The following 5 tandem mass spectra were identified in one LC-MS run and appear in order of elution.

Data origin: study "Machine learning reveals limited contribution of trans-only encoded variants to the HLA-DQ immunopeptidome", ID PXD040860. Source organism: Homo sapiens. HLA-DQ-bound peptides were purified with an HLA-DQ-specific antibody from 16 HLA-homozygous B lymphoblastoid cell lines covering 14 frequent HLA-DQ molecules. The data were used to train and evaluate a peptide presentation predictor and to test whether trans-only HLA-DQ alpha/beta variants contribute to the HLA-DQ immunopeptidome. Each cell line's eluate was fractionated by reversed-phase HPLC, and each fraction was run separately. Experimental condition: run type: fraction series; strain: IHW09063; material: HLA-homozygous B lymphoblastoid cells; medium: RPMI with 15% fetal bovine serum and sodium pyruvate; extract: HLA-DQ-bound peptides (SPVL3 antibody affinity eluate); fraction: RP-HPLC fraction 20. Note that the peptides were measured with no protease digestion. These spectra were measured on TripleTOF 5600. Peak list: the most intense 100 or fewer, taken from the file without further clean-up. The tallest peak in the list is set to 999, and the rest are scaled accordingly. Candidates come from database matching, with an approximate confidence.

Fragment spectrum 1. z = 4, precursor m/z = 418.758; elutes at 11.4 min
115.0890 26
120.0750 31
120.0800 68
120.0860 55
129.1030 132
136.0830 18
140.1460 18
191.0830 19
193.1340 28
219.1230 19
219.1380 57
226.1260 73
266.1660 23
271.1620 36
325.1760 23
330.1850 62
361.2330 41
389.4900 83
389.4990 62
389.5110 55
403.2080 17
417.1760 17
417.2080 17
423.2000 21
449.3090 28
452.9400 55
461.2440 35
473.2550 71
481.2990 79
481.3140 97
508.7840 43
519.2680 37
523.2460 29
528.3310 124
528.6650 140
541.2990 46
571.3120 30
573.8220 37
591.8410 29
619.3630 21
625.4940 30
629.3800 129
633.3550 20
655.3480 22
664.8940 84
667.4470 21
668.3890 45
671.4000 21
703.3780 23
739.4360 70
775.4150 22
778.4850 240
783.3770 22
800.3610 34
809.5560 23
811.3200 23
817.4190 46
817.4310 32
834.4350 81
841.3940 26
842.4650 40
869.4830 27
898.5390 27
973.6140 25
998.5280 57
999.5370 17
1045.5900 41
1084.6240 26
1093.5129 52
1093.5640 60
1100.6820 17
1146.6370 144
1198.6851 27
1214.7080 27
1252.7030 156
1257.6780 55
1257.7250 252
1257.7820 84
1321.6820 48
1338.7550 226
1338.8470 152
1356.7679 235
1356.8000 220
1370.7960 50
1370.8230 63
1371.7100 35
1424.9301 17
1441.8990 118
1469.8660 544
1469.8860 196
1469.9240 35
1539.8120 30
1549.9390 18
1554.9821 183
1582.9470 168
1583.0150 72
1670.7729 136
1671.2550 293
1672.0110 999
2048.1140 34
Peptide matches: {"RNFERNKAIKVIIA": "98%"}
Mods: none
Calculated monoisotopic mass: 1670.9944 Da
Peaks accounted for: 271.1620 (b2), 136.0830 (b2++), 703.3780 (b5), 817.4190 (b6), 473.2550 (b7++), 508.7840 (b8++), 1257.7250 (b10), 629.3800 (b10++), 1356.8000 (b11), 452.9400 (b11+++), 1469.8660 (b12), 1582.9470 (b13), 528.3310 (b13+++), 619.3630 (y11-NH3++), 800.3610 (b6-NH3), 998.5280 (b8-H2O), 1338.7550 (b11-H2O), 1441.8990 (a12), 1554.9821 (a13), 1672.0110 (p), 120.0800 (immonium F), 528.6650 (b13+++ isotope), 999.5370 (b8-H2O isotope)

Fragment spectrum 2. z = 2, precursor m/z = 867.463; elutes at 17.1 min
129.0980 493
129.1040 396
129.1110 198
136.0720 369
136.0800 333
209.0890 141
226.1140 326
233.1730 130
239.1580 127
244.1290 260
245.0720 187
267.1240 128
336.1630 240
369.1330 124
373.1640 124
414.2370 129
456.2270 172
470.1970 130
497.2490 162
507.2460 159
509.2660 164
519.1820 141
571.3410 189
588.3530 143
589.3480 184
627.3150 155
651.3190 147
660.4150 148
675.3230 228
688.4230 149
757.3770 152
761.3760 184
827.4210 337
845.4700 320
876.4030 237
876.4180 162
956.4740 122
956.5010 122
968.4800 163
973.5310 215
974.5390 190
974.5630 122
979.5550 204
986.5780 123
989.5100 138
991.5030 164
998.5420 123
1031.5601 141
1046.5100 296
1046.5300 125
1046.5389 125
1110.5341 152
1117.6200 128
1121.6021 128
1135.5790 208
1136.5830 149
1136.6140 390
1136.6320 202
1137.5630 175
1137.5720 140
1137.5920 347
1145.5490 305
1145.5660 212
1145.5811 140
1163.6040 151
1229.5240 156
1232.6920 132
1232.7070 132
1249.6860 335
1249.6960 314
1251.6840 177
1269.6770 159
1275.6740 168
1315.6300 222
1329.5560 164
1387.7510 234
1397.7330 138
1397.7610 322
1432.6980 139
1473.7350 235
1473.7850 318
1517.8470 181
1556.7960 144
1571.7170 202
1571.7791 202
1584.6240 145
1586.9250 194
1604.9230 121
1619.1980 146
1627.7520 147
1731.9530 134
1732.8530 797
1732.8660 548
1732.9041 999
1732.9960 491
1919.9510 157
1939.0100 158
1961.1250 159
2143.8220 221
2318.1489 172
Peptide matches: {"VVDKFVGIKDEDQLE": "90%"}
Mods: none
Calculated monoisotopic mass: 1732.8883 Da
Peaks accounted for: 876.4030 (y7), 989.5100 (y8), 1046.5100 (y9), 1145.5660 (y10), 589.3480 (b5), 688.4230 (b6), 986.5780 (b9), 1473.7350 (b13), 571.3410 (b5-H2O), 660.4150 (a6)

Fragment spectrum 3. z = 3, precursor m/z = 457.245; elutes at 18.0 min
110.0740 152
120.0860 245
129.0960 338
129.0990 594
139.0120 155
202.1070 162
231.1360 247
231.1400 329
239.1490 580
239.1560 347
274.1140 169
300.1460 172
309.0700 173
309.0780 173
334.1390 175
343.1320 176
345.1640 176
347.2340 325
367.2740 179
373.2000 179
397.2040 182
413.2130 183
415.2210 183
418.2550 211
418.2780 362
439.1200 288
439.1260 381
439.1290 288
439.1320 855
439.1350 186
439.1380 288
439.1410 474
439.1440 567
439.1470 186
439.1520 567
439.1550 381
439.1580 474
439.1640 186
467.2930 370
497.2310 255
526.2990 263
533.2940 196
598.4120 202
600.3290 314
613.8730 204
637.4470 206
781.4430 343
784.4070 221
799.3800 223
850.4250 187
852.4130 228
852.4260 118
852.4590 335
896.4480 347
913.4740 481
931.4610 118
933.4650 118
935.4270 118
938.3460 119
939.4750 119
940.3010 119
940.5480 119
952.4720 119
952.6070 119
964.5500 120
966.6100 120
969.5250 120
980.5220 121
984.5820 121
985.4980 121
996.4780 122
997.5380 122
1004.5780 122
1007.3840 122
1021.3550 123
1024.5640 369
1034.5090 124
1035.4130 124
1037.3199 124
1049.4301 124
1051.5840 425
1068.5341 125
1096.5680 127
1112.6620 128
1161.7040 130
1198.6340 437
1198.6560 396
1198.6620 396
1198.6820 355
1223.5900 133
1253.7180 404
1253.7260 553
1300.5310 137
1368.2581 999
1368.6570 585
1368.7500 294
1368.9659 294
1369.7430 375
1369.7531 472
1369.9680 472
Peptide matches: {"GNFAKATFDAISK": "90%"}
Mods: none
Calculated monoisotopic mass: 1368.7038 Da
Peaks accounted for: 347.2340 (y3), 418.2550 (y4), 533.2940 (y5), 781.4430 (y7), 852.4590 (y8), 980.5220 (y9), 1051.5840 (y10), 526.2990 (y10++), 1198.6560 (y11), 952.4720 (b9), 1223.5900 (b12), 935.4270 (b9-NH3)

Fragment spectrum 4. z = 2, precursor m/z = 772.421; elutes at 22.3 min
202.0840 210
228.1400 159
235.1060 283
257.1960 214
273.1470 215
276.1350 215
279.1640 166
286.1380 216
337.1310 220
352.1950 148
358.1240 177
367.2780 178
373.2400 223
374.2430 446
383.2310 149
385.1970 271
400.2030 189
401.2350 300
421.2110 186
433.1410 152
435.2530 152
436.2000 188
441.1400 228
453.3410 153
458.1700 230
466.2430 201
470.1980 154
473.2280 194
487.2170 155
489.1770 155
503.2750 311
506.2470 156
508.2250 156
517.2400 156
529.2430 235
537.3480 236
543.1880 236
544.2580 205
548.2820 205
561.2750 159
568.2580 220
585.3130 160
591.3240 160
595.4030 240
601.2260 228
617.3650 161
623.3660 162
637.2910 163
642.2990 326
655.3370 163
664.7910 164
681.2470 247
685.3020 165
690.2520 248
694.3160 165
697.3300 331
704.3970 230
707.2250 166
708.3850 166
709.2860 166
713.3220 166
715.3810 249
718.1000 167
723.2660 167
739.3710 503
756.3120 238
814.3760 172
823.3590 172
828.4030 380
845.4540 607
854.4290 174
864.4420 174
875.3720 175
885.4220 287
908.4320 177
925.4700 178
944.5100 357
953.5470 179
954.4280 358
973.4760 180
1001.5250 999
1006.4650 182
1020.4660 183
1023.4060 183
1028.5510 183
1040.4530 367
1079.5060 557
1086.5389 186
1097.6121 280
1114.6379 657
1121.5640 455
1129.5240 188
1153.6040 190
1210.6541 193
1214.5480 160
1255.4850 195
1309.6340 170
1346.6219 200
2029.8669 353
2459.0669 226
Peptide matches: {"IDSNLGVQDVENLK": "90%"}
Mods: none
Calculated monoisotopic mass: 1542.7890 Da
Peaks accounted for: 374.2430 (y3), 503.2750 (y4), 845.4540 (y7), 944.5100 (y8), 1001.5250 (y9), 1114.6379 (y10), 585.3130 (y5-NH3), 828.4030 (y7-NH3), 1097.6121 (y10-NH3), 1210.6541 (y11-H2O)

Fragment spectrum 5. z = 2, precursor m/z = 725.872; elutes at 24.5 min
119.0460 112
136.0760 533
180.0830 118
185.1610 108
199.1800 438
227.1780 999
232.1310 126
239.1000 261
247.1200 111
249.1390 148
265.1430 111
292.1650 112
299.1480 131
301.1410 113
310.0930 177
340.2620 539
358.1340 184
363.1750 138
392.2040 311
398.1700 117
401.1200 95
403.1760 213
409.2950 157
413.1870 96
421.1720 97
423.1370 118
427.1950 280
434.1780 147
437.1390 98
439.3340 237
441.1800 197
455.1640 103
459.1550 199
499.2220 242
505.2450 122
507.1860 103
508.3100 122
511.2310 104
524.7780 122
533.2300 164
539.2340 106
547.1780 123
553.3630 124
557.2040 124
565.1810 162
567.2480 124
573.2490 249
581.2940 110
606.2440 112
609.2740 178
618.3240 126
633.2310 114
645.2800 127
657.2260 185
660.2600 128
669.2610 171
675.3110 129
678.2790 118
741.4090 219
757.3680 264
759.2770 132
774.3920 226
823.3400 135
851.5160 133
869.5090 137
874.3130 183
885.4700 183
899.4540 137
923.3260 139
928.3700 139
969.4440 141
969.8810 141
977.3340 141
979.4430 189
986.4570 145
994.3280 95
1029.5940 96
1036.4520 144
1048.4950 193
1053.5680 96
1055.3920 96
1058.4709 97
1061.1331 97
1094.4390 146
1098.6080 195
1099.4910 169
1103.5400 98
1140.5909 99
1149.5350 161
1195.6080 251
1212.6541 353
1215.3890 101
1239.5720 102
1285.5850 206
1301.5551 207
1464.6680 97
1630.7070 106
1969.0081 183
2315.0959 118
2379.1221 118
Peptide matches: {"LLLVNSTQDNNYG": "99%"}
Mods: none
Calculated monoisotopic mass: 1449.7100 Da
Peaks accounted for: 239.1000 (y2), 227.1780 (b2), 340.2620 (b3), 439.3340 (b4), 553.3630 (b5), 869.5090 (b8), 1098.6080 (b10), 1212.6541 (b11), 565.1810 (y5-NH3), 1094.4390 (y10-NH3), 851.5160 (b8-H2O), 1195.6080 (b11-NH3), 199.1800 (a2), 358.1340 (QDN internal), 507.1860 (DNNY internal), 136.0760 (immonium Y)